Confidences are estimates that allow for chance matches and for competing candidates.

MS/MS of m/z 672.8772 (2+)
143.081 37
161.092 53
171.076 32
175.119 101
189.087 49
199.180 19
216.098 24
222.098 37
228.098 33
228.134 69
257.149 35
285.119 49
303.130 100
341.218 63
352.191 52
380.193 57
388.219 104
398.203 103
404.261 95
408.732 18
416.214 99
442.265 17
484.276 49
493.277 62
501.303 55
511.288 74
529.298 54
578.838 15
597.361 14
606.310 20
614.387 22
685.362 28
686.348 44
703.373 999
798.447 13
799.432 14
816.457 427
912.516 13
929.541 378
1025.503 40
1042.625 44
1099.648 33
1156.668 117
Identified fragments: 161.092 a2, 171.076 b2-H2O, 175.119 y1, 189.087 b2, 216.098 internal-TGG, 228.098 b3-H2O, 228.134 internal-GGL, 285.119 b4-H2O, 303.130 b4, 341.218 internal-GGLL, 352.191 y6++, 388.219 a5, 398.203 b5-H2O, 404.261 y3, 408.732 y7++, 416.214 b5, 501.303 a6, 511.288 b6-H2O, 529.298 b6, 578.838 y11++, 685.362 y6-H2O, 686.348 y6-NH3, 703.373 y6, 798.447 y7-H2O, 799.432 y7-NH3, 816.457 y7, 912.516 y8-NH3, 929.541 y8, 1042.625 y9, 1099.648 y10, 1156.668 y11
Potential peptides:
1. STGGLLLPSDTKR (prob. 99%)
Modified residues: none
Chemical formula: C57H101N17O20
Precursor error: -0.8 ppm
Share of listed intensity explained: 89%
Protein match: X-ray repair cross-complementing protein 6 (XRCC6, P12956)
Location: 306-318
Organism: Homo sapiens
Measured neutral mass: 1343.740 Da
Specificity: one end was not made by the enzyme
Order taken from the database: S1-T2, P8-D10, T11-K12

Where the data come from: Source organism: Homo sapiens. Conditions of this sample: strain: MDA-MB-231; material: cell lysate; extract: RNA pull-down with biotinylated antisense probe, on-bead tryptic digest. Peptides were produced with trypsin as the protease. Mass spectrometer: Orbitrap Exploris 480. Fragmentation method: HCD.